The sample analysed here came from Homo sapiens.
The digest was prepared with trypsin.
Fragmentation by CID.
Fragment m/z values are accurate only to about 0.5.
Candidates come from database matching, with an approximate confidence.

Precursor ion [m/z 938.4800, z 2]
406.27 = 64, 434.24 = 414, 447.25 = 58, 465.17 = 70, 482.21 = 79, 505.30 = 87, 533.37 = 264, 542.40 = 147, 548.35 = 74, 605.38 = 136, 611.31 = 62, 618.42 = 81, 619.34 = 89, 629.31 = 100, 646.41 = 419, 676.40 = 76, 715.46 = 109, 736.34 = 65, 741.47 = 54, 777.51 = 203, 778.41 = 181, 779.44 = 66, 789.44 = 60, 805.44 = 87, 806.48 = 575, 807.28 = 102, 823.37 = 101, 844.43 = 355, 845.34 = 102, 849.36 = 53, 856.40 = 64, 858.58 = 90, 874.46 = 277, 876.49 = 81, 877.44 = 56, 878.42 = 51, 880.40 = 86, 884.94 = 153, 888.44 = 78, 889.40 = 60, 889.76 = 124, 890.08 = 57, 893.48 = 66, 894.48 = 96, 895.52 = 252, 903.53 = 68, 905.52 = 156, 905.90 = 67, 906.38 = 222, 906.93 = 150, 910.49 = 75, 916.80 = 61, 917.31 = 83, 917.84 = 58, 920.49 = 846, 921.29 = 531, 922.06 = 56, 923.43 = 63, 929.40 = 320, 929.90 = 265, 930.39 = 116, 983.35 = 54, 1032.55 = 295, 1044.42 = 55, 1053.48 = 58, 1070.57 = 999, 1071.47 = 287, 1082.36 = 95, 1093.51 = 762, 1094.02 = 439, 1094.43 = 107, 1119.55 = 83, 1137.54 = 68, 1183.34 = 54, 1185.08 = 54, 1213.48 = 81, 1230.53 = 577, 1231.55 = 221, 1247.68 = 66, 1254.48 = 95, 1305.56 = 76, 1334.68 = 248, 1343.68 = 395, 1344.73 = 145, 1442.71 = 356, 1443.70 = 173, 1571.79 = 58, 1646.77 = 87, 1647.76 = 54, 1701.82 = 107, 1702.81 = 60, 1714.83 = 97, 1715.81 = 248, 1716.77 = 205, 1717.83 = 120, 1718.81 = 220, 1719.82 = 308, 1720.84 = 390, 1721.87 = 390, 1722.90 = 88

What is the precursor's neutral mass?
That works out to 1874.945 Da: (m/z − 1.00728) × 2.

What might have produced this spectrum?
[TMTpro]-EVLC[Carbamidomethyl]PESQSPNGVR - 99%

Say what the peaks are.
406.27 → a1
434.24 → b1
505.30 → a2
533.37 → b2
542.40 → y5
611.31 → y6-H2O
618.42 → a3
629.31 → y6
646.41 → b3
789.44 → b4-NH3
806.48 → b4
844.43 → y8
845.34 → y8+i
903.53 → b5
929.40 → p-H2O^2
1032.55 → b6
1053.48 → y10-NH3
1070.57 → y10
1071.47 → y10+i
1119.55 → b7
1230.53 → y11
1231.55 → y11+i
1247.68 → b8
1334.68 → b9
1343.68 → y12
1344.73 → y12+i
1442.71 → y13
1443.70 → y13+i
1701.82 → b13
1702.81 → b13+i